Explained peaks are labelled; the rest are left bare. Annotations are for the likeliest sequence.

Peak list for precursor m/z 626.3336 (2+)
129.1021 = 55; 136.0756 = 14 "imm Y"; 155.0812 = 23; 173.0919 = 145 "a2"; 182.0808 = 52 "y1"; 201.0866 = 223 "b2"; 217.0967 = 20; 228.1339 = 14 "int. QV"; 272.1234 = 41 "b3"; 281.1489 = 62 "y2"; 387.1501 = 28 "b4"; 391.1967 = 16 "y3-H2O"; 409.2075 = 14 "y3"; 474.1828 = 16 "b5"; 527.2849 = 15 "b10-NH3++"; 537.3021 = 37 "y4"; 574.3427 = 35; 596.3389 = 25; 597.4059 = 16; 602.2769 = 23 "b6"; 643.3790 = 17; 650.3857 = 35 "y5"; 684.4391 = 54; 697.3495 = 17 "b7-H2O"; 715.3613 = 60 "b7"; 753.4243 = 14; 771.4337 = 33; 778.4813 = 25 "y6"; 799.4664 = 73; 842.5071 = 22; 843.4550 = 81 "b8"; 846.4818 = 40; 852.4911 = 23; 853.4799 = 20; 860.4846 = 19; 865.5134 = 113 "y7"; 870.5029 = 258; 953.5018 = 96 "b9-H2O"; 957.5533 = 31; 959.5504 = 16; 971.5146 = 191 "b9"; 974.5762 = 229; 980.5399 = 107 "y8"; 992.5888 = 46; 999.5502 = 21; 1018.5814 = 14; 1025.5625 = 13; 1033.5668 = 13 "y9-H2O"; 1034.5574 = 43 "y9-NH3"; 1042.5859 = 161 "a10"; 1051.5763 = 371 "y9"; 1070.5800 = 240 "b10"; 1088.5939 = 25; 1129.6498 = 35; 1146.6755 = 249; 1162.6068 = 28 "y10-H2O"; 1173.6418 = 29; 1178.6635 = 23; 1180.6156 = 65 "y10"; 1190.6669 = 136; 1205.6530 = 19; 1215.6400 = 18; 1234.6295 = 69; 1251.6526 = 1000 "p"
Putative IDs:
#1 AEADSKLKQVY (0.99)
PTMs: none | Monoisotopic mass: 1250.6507 Da | Matched intensity: 66% | Bond coverage: 10 of 10 | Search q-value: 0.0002 | Protein match: Metastasis-associated protein MTA2 (MTA2, O94776) | Residues: 325-335 | Protein's organism: Homo sapiens | Neutral mass: 1250.653 Da | Order not fixed by the main ion series: none

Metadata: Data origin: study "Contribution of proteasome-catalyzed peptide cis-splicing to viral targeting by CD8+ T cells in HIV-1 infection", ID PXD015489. Organism of origin: Homo sapiens. The peptides under study were measured in the absence of a protease digestion step. MS used: Orbitrap Fusion Lumos.